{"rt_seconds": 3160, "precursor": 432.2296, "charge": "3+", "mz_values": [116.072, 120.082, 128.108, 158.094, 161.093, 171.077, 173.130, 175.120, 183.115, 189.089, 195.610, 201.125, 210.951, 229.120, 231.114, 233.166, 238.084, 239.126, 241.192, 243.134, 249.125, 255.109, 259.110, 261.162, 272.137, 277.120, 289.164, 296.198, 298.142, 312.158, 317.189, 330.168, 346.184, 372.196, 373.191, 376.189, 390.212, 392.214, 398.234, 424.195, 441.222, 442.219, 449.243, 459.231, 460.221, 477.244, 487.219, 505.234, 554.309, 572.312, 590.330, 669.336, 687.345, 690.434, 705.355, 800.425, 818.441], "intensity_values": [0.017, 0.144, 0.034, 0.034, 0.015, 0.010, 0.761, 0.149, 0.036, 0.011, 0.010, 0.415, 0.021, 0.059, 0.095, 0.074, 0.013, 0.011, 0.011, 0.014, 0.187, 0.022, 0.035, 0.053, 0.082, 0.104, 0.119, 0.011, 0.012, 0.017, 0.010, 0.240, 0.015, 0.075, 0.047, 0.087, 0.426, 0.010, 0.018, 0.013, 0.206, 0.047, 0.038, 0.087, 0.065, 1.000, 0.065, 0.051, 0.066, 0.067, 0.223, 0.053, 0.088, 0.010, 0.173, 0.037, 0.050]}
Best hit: SLEFLDLSTNR
Posterior probability: 99%
PTMs: none
Chemical formula: C56H91N15O20
Intensity explained: 81%
Organism: Homo sapiens
Precursor neutral mass: 1293.667 Da
Residues the ladder does not order: S1-L2, F4-D6
Peaks accounted for: 175.12 = y1 | 289.16 = y2 | 390.21 = y3 | 195.61 = y3^2 | 477.24 = y4 | 239.13 = y4^2 | 201.13 = b2 | 330.17 = b3 | 705.36 = b6 | 818.44 = b7 | 158.09 = y1-NH3 | 272.14 = y2-NH3 | 460.22 = y4-NH3 | 183.12 = b2-H2O | 312.16 = b3-H2O | 459.23 = b4-H2O | 572.31 = b5-H2O | 687.35 = b6-H2O | 800.43 = b7-H2O | 173.13 = a2 | 161.09 = internal-ST-CO | 171.08 = internal-ST-H2O | 189.09 = internal-ST | 229.12 = internal-LD | 233.17 = internal-FL-CO | 243.13 = internal-LE | 249.13 = internal-EF-CO | 259.11 = internal-EF-H2O | 261.16 = internal-FL | 277.12 = internal-EF | 376.19 = internal-FLD | 505.23 = internal-EFLD | 120.08 = F immonium

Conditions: The sample was taken from Homo sapiens. Proteins were cut into peptides with trypsin. The peptide ions were fragmented by HCD.